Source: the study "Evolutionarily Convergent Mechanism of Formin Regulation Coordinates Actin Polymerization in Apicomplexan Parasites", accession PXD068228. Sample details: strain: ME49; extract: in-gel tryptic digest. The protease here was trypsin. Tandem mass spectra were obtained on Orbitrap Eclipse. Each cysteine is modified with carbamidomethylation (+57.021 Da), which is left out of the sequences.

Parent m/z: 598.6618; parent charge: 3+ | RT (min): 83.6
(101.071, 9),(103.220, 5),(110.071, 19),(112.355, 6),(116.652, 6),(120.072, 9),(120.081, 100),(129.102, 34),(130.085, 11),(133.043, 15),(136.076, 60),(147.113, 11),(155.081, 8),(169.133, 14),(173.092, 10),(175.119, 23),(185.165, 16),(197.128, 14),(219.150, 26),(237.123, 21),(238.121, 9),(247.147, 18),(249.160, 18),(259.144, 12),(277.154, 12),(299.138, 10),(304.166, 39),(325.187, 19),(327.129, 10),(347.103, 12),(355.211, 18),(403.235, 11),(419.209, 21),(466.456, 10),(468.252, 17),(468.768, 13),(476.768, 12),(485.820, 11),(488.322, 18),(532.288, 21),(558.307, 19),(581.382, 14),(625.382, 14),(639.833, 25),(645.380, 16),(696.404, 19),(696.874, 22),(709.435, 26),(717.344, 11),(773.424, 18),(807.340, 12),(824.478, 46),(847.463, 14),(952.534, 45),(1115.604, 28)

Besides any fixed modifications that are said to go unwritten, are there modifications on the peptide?
No, nothing to report.

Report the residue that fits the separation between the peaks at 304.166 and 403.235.
The spacing comes out at 99.069. That corresponds to valine (V), residue mass 99.068.

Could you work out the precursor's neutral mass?
1792.964 Da, which is the difference m/z − 1.00728 multiplied by 3.

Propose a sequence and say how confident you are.
GVFVIYYQGAAHSLLR
Reliability: 0.99

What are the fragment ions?
101.07 = immonium Q; 110.07 = immonium H; 120.08 = immonium F; 129.10 = a(2); 136.08 = immonium Y; 175.12 = y(1); 219.15 = internal-VF-CO; 247.15 = internal-VF; 249.16 = internal-IY-CO; 277.15 = internal-IY; 304.17 = b(3); 403.24 = b(4); 468.25 = y(9)-NH3(2+); 476.77 = y(9)(2+); 488.32 = y(4); 558.31 = y(10)(2+); 625.38 = y(5); 639.83 = y(11)(2+); 696.40 = y(6); 824.48 = y(8); 952.53 = y(9); 1115.60 = y(10)